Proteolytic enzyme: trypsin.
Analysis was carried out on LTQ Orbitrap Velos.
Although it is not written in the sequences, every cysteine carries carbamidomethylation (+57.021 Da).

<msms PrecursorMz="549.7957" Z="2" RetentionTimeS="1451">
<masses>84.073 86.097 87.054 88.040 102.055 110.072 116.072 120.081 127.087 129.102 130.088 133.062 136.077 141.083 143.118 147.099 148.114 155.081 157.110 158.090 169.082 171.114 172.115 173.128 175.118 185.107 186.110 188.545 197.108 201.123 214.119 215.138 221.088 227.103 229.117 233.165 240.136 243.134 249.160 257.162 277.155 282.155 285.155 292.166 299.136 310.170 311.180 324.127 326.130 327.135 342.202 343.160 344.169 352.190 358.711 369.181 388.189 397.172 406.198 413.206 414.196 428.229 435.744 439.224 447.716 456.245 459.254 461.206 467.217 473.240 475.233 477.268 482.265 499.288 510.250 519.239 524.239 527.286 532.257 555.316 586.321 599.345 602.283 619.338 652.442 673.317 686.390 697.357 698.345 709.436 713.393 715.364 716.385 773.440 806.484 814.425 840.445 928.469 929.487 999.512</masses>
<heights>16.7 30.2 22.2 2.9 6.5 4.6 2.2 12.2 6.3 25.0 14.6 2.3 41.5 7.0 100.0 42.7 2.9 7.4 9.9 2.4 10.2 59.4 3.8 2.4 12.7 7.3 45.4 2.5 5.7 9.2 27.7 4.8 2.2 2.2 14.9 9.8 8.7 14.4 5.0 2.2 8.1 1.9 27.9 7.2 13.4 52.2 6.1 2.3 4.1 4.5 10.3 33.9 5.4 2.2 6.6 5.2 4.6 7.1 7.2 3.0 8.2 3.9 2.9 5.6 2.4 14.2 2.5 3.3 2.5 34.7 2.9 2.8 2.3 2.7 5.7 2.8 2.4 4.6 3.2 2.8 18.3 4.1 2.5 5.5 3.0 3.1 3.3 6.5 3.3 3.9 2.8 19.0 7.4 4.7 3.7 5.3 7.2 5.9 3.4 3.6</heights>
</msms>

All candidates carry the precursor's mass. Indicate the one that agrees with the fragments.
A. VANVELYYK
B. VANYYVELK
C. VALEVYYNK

Pick A, VANVELYYK. Matched b and y ions: 9 for A, 5 for B and 3 for C.

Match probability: 99%
What each peak is: 86.097 [imm L/I]; 87.054 [imm N]; 102.055 [imm E]; 129.102 [y(1)-H2O]; 130.088 [y(1)-NH3]; 136.077 [imm Y]; 143.118 [a(2)]; 171.114 [b(2)]; 201.123 [internal VE-CO]; 214.119 [internal NV]; 215.138 [internal EL-CO]; 229.117 [internal VE]; 243.134 [internal EL]; 249.160 [internal LY-CO]; 257.162 [a(3)]; 277.155 [internal LY]; 285.155 [b(3)]; 292.166 [y(2)-H2O]; 299.136 [internal YY-CO]; 310.170 [y(2)]; 327.135 [internal YY]; 342.202 [internal VEL]; 343.160 [internal NVE]; 388.189 [internal ELY-H2O]; 406.198 [internal ELY]; 414.196 [internal ANVE]; 456.245 [internal NVEL]; 473.240 [y(3)]; 586.321 [y(4)]; 697.357 [y(5)-H2O]; 698.345 [y(5)-NH3]; 715.364 [y(5)]; 814.425 [y(6)]; 928.469 [y(7)]; 999.512 [y(8)]